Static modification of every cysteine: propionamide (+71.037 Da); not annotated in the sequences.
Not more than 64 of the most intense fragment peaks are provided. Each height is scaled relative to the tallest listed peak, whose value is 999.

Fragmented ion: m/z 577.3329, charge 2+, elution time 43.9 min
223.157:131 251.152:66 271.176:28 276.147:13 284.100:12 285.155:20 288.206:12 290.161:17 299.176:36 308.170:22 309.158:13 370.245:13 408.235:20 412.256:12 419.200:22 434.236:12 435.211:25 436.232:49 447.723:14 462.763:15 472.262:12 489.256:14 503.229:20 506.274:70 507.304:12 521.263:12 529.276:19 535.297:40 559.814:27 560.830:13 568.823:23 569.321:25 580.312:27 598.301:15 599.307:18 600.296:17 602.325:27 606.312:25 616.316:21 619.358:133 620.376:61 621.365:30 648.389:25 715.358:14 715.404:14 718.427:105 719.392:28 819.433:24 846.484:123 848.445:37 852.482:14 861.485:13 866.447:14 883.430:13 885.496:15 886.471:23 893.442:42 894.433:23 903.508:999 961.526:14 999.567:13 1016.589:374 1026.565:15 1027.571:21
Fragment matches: 288.206 is y2 +IR | 506.274 is y4 +MS | 619.358 is y5 +I | 718.427 is y6 +V | 846.484 is y7 +Q | 903.508 is y8 +G | 1016.589 is y9 +I | 251.152 is b2 +HI | 308.170 is b3 +G | 436.232 is b4 +Q | 535.297 is b5 +V | 648.389 is b6 +I | 866.447 is b8 +MS | 271.176 is y2-NH3 | 602.325 is y5-NH3 | 885.496 is y8-H2O | 886.471 is y8-NH3 | 999.567 is y9-NH3 | 290.161 is b3-H2O | 419.200 is b4-NH3 | 848.445 is b8-H2O | 961.526 is b9-H2O | 223.157 is a2 | 408.235 is a4 | 507.304 is a5 | 285.155 is internal-GQV
Top candidate: HIGQVIMSIR [99%]
Molecular formula: C50H88N16O13S
Calculated monoisotopic mass: 1152.6437 Da
Precursor error: +6.5 ppm
Intensity explained: 76%
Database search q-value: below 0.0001
Cleavage: one end was not made by the enzyme

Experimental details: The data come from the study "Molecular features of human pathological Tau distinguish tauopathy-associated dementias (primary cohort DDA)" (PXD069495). organism=Homo sapiens. Recorded for this sample: material: cerebral cortex; clinical group: chronic traumatic encephalopathy; extract: sarkosyl-insoluble fraction. Proteolytic enzyme: trypsin. For these measurements the instrument was timsTOF Pro.